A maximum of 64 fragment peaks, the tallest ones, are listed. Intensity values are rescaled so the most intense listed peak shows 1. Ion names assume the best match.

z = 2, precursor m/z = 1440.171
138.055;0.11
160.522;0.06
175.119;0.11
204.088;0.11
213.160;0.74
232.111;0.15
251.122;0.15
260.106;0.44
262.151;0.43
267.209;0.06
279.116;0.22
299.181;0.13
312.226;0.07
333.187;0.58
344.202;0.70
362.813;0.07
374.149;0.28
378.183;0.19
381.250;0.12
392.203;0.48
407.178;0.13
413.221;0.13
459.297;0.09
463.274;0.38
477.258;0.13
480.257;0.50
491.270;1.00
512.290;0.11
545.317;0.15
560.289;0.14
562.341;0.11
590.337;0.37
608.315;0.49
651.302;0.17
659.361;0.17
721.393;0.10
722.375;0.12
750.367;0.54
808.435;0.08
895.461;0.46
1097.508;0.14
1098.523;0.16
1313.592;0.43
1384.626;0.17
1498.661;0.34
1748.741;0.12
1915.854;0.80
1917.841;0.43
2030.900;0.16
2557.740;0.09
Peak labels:
- y1 +R, 175.12
- y2 +S, 262.15
- y3 +A, 333.19
- y4 +F, 480.26
- y5 +Q, 608.32
- y6 +L, 721.39
- y7 +S, 808.44
- y8 +S, 895.46
- y10 +SN(deam), 1097.51
- y12 +SE, 1313.59
- y13 +A, 1384.63
- y14 +N, 1498.66
- y19, 2030.90
- b2 +VL, 213.16
- b3 +M, 344.20
- b4 +F, 491.27
- b5 +V, 590.34
- b6 +C(cam), 750.37
- a4, 463.27
- a5, 562.34
- a6, 722.38
- int(VC(cam)-CO), 232.11
- int(MF-CO), 251.12
- int(VC(cam)), 260.11
- int(MF), 279.12
- int(C(cam)VN), 374.15
- int(MFV), 378.18
- int(LMF), 392.20
Putative peptide: VLMFVC(cam)VNPASYNASESN(deam)SSLQFASR
Reliability: 98%
Modifications: carbamidomethylation on C6 and deamidation on N18; Molecular formula: C124H191N33O42S2; Calculated mass: 2878.3266 Da; Backbone bonds with an ion: 18 of 25; Source protein: Kinesin-like protein (Tb10.61.1750, Q388B7); Species: Trypanosoma brucei; Stretches of unproven order: V1-L2, N8-Y12, S15-E16, S17-N18

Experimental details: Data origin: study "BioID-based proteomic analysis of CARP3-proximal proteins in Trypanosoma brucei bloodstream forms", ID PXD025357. The origin of the sample is Trypanosoma brucei. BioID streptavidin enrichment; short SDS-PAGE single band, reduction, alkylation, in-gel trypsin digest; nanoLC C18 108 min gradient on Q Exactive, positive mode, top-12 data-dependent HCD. Sample details: material: cells; time: bloodstream form. The digesting enzyme was trypsin. MS/MS acquired on Q Exactive. The peak lists were processed by MaxQuant, which moves fragments of known charge to their 1+ m/z.